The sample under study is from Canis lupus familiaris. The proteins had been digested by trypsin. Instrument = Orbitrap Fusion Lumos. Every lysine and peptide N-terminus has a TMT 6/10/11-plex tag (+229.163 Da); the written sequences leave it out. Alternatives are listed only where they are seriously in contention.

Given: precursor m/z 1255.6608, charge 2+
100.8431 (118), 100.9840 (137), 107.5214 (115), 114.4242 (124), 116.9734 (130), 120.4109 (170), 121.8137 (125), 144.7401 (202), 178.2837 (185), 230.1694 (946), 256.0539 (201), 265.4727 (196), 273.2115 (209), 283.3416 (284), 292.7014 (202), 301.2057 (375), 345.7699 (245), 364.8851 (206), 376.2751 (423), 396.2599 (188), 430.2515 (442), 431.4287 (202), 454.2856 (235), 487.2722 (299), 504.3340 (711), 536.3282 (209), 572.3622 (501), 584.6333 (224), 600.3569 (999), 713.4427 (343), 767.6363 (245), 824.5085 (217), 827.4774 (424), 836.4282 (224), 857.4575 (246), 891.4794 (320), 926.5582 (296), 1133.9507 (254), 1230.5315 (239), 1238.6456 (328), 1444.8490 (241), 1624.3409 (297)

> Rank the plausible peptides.
AEGLINVSNYSLESGQDQK (99%)

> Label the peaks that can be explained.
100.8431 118 unknown
100.9840 137 unknown
107.5214 115 unknown
114.4242 124 unknown
116.9734 130 unknown
120.4109 170 unknown
121.8137 125 unknown
144.7401 202 unknown
178.2837 185 unknown
230.1694 946 whole tag
256.0539 201 unknown
265.4727 196 unknown
273.2115 209 a_1
283.3416 284 unknown
292.7014 202 unknown
301.2057 375 b_1
345.7699 245 unknown
364.8851 206 unknown
376.2751 423 y_1
396.2599 188 unknown
430.2515 442 b_2
431.4287 202 unknown
454.2856 235 unknown
487.2722 299 b_3
504.3340 711 y_2
536.3282 209 unknown
572.3622 501 a_4
584.6333 224 unknown
600.3569 999 b_4
713.4427 343 b_5
767.6363 245 unknown
824.5085 217 unknown
827.4774 424 b_6
836.4282 224 unknown
857.4575 246 unknown
891.4794 320 y_6
926.5582 296 b_7
1133.9507 254 unknown
1230.5315 239 unknown
1238.6456 328 unknown
1444.8490 241 unknown
1624.3409 297 unknown

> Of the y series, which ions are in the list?
y1, y2 and y6.

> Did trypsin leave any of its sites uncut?
No missed sites.

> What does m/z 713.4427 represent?
m/z: 713.4427 | Ion: b_5 | Description: the first 5 residues (AEGLI), charge 1+

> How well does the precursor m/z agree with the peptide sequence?
The m/z should be 1255.6606 in theory, so the error is +0.2 ppm.